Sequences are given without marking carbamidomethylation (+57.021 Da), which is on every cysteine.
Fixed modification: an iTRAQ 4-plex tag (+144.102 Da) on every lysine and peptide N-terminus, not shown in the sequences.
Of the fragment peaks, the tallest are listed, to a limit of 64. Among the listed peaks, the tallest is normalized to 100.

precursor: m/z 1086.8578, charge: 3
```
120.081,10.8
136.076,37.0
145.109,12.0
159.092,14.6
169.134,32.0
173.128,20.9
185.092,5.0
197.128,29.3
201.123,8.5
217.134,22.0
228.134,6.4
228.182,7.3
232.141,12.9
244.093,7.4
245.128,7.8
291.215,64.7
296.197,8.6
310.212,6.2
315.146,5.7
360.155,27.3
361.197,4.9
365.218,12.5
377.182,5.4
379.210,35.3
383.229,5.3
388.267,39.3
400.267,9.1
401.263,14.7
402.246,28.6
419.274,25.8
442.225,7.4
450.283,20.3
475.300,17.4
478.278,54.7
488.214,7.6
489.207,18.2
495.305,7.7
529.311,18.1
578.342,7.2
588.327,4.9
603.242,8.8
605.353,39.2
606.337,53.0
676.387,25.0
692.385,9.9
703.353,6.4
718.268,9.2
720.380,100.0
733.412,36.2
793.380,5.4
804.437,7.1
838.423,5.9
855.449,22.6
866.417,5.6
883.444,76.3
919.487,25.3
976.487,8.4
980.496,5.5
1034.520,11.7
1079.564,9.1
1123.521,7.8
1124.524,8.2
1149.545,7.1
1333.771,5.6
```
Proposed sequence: SFVQNYPVVSIEDPFDQDDWGAWQK
Match probability: 99%
Not ruled out: nothing close
Elemental formula: C145[13C]6H212N34[15N]2O45
Calculated mass: 3257.5549 Da
Precursor error: -1.0 ppm
Intensity explained: 83%
Bond coverage: 16 of 24
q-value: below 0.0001
Protein's organism: Mus musculus
Order not shown by the fragments: V9-Q17
Matched peaks: y(1) +K (291.215) | y(2) +Q (419.274) | y(3) +W (605.353) | y(4) +A (676.387) | y(5) +G (733.412) | y(6) +W (919.487) | y(7) +D (1034.520) | y(8) +D (1149.545) | b(1) +S (232.141) | b(2) +F (379.210) | b(3) +V (478.278) | b(4) +Q (606.337) | b(5) +N (720.380) | b(6) +Y (883.444) | b(7) +P (980.496) | b(8) +V (1079.564) | y(2)-H2O (401.263) | y(2)-NH3 (402.246) | b(2)-H2O (361.197) | b(4)-H2O (588.327) | b(5)-NH3 (703.353) | b(6)-NH3 (866.417) | a(3) (450.283) | a(4) (578.342) | a(5) (692.385) | a(6) (855.449) | int PV-CO (169.134) | int SI-CO (173.128) | int PV (197.128) | int SI (201.123) | int PF-CO (217.134) | int VQ (228.134) | int DQ (244.093) | int PF (245.128) | int PVV (296.197) | int WQ (315.146) | int DPF (360.155) | int PVVS (383.229) | int PFDQ (488.214) | int PFDQD (603.242) | int PFDQDD (718.268) | imm. F (120.081) | imm. Y (136.076) | imm. W (159.092) | tag ion (145.109)

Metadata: Species of origin: Mus musculus. Sample conditions: material: sperm; itraq mix: Cmtm4 knockout and wild type. enzyme=trypsin. Data were collected on Q Exactive.